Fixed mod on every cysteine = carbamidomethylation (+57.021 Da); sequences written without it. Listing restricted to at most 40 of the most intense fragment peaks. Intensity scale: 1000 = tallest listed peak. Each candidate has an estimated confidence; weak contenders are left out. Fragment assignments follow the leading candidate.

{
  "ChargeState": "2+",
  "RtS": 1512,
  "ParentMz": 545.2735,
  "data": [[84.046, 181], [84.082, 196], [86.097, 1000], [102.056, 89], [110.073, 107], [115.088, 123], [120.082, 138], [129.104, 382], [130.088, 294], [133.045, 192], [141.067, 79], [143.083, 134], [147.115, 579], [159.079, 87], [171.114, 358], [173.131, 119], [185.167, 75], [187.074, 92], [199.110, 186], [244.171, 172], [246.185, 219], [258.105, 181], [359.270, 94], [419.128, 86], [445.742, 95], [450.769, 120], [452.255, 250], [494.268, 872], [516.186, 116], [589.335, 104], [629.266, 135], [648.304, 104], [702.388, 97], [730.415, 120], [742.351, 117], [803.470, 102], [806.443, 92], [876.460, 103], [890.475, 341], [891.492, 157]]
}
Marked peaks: 84.046 [imm. E-H2O], 84.082 [imm. K-NH3], 86.097 [imm. L/I], 102.056 [imm. E], 115.088 [a2], 129.104 [y1-H2O], 130.088 [y1-NH3], 143.083 [b2], 147.115 [y1], 258.105 [b3], 648.304 [y5]
Proposed peptide: AADALGEEWK
Reliability: 0.45
Neutral mass: 1088.532 Da

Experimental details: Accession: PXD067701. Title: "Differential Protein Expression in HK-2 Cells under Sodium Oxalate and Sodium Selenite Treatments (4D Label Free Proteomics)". Species sampled: Homo sapiens. The proteins had been digested by trypsin. Instrument = Q Exactive; fragmentation = HCD.